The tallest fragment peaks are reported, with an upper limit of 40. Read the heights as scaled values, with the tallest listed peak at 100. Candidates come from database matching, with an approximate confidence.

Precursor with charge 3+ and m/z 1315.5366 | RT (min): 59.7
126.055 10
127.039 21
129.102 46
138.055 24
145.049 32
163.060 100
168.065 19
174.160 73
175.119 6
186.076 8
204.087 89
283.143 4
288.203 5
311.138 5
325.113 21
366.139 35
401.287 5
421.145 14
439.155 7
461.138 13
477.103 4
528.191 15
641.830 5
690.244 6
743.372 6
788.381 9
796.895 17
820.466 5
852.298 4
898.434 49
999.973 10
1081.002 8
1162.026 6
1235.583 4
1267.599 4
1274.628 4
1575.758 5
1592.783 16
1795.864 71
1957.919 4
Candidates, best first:
1) FYFSNN[Glycan:HexNAc2Hex12]GSQFLIR isolated at M+1 (probable, 90%)
Modifications: an N-glycan of composition HexNAc2Hex12 on N6 | Formula: C163H251N21O90 | Intensity explained: 51% | From protein: pH-responsive protein 1 (PHR1, P43076) | Measured neutral mass: 3943.588 Da (M+1 peak)
Matched peaks: 138.06 (oxonium HexNAc fragment), 168.07 (oxonium HexNAc-2H2O), 175.12 (y1), 186.08 (oxonium HexNAc-H2O), 204.09 (oxonium HexNAc), 283.14 (a2), 288.20 (y2), 311.14 (b2), 366.14 (oxonium HexHexNAc), 401.29 (y3), 528.19 (oxonium Hex2HexNAc), 641.83 (y11^2+), 796.90 (Y0^2+), 820.47 (y7), 898.43 (Y1^2+), 999.97 (Y2^2+), 1081.00 (Y3^2+), 1162.03 (Y4^2+), 1592.78 (Y0), 1795.86 (Y1)

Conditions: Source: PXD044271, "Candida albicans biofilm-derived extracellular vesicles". The sample derives from Candida albicans. Sample conditions: strain: SC5314; material: biofilm-derived extracellular vesicles; medium: RPMI 1640 with HEPES; time: 48 h biofilm growth. The enzyme used for digestion was trypsin. Which instrument? Q Exactive HF.